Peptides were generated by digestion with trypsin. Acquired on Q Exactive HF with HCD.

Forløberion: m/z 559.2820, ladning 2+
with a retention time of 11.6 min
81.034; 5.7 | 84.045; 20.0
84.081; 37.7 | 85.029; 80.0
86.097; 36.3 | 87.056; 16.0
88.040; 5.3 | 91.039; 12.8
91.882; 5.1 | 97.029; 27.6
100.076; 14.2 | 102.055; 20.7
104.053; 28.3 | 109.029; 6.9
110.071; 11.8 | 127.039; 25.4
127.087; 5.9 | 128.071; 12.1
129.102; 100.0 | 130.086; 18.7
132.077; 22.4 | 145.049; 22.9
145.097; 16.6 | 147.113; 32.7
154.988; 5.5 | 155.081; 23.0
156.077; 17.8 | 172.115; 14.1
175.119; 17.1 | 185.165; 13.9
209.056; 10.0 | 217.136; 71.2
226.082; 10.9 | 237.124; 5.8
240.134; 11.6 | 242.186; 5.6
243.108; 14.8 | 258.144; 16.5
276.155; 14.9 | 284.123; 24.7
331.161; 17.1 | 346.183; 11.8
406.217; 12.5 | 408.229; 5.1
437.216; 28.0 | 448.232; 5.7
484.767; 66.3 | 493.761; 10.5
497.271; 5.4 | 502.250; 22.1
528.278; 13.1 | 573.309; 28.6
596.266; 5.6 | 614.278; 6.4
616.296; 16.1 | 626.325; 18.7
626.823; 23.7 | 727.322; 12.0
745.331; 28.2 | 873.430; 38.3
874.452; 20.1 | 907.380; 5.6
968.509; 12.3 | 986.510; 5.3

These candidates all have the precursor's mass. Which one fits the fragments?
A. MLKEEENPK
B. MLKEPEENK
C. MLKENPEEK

Answer: C, MLKENPEEK.

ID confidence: 0.99
Peaks accounted for: 84.045 (imm. E-H2O), 84.081 (imm. K-NH3), 86.097 (imm. L/I), 87.056 (imm. N), 102.055 (imm. E), 104.053 (imm. M), 129.102 (y1-H2O), 130.086 (y1-NH3), 147.113 (y1), 217.136 (a2), 258.144 (y2-H2O), 276.155 (y2), 437.216 (y7++), 493.761 (y8++), 502.250 (y4), 616.296 (y5), 727.322 (y6-H2O), 745.331 (y6), 873.430 (y7), 968.509 (y8-H2O), 986.510 (y8)